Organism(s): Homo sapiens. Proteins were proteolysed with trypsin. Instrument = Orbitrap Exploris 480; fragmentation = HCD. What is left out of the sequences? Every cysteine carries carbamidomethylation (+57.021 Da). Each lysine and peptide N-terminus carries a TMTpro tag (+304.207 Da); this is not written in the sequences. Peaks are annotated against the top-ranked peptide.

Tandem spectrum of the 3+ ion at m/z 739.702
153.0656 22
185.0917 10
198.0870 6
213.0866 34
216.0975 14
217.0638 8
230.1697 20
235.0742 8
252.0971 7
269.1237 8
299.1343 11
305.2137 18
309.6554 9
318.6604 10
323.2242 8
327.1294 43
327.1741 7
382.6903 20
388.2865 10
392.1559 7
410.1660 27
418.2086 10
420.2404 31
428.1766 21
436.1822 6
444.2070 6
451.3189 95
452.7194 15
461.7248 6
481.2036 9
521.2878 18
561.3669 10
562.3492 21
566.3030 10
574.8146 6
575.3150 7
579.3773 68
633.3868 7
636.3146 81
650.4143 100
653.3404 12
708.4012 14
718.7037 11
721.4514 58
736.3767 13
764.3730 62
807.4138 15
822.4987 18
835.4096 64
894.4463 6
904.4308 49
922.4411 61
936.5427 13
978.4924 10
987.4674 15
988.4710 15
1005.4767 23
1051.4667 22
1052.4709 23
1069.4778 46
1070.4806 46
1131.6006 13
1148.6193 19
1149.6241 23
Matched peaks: 451.3189 y1 +K, 579.3773 y2 +Q, 650.4143 y3 +A, 721.4514 y4 +A, 822.4987 y5 +T, 936.5427 y6 +N, 1148.6193 y8 +PD, 574.8146 y8++, 420.2404 b1 +N(deam), 521.2878 b2 +T, 636.3146 b3 +D, 764.3730 b4 +Q, 835.4096 b5 +A, 922.4411 b6 +S, 1069.4778 b7 +M(ox), 561.3669 y2-H2O, 562.3492 y2-NH3, 633.3868 y3-NH3, 1131.6006 y8-NH3, 566.3030 y8-NH3++, 904.4308 b6-H2O, 1005.4767 b7-CH4SO, 1051.4667 b7-H2O, 736.3767 a4, 807.4138 a5, 894.4463 a6, 185.0917 int PD-CO, 198.0870 int NT-H2O, 213.0866 int PD, 216.0975 int NT, 217.0638 int SM(ox)-H2O, 235.0742 int SM(ox), 327.1294 int PDN, 428.1766 int PDNT, 305.2137 whole tag, 575.3150 y8++ iso1, 1052.4709 b7-H2O iso1, 1070.4806 b7 iso1, 1149.6241 y8 iso1
Possible peptides:
- N(deam)TDQASM(ox)PDNTAAQK (99%)
Modified residues: deamidation on N1 and oxidation on M7 | Calculated monoisotopic mass: 2216.0876 Da | Explained intensity: 80% | Bond coverage: 13 of 14 | Order not fixed by the main ion series: P8-D9